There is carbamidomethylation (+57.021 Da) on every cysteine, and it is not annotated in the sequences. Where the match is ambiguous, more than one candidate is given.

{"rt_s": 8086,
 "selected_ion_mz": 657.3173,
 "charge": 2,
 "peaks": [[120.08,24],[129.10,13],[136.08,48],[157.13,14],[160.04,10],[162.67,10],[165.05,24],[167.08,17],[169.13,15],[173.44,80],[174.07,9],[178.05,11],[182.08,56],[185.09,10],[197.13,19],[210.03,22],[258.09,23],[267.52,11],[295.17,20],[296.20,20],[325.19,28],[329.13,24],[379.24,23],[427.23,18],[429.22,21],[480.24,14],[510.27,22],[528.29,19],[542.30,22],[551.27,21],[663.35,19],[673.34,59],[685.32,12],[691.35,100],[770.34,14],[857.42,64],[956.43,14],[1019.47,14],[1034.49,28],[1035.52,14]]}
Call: MPVVTYPCALY (prob. 99%)
Modifications: only the fixed ones
Elemental formula: C61H92N12O16S2
Theoretical neutral mass: 1312.6196 Da
Precursor mass error: +0.4 ppm
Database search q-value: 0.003
Protein's organism: Mus musculus
Termini: one end was not made by the enzyme
Assignments:
691.35  b6
673.34  b6-H2O
182.08  y1
136.08  Imm-Y
329.13  int(PCA)
510.27  b5-H2O
295.17  y2
296.20  int(PVV)
528.29  b5
663.35  a6
427.23  b4
1019.47  b9

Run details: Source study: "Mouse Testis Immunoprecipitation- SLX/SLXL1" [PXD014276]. Organism of origin: Mus musculus. Recorded for this sample: material: testis lysate; treatment: SLX/SLXL1 antibody immunoprecipitation. The sample was digested using trypsin. Fragmentation was done with HCD.